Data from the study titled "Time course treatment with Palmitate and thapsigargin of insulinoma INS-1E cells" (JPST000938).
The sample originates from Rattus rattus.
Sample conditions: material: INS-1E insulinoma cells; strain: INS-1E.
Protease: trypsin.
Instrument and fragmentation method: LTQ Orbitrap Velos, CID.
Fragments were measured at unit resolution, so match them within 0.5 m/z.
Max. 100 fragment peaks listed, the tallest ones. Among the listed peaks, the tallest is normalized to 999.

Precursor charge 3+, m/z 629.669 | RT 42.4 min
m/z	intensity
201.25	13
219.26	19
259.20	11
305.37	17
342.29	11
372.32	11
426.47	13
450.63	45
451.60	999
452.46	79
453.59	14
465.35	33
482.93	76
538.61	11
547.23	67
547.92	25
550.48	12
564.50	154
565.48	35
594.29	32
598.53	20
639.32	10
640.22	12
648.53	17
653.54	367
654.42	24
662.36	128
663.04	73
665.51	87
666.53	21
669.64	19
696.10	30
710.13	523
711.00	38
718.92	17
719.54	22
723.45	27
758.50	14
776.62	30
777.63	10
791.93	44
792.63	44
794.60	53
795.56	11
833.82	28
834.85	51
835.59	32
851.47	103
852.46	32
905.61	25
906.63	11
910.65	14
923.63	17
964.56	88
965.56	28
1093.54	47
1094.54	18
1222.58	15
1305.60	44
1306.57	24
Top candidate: (+304.21)-C(+57.02)EEQLEETIK(+304.21) - 99%
Mods: an iTRAQ 8-plex tag on the N-terminus, carbamidomethylation on C1 and an iTRAQ 8-plex tag on K10 | Molecular formula: C66[13C]14H135N19[15N]2O28S | Intensity explained: 80% | Bonds covered: 9 of 9 | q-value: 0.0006
Annotation: {"y1": 451.60, "b9-H2O^2": 710.13, "b8-H2O^2": 653.54, "y2": 564.50, "b8^2": 662.36, "b4": 851.47, "b5": 964.56, "y3": 665.51, "y1 13C": 452.46, "b5^2": 482.93, "y4": 794.60, "b6": 1093.54, "b8-H2O": 1305.60, "y2 13C": 565.48, "b1": 465.35, "b2": 594.29, "b4 13C": 852.46, "y4-H2O": 776.62, "b5 13C": 965.56, "b3": 723.45, "y5-H2O": 905.61, "b8-H2O 13C": 1306.57, "y3 13C": 666.53, "b6 13C": 1094.54, "y5": 923.63, "y4 13C": 795.56, "y5-H2O 13C": 906.63, "y4-H2O 13C": 777.63}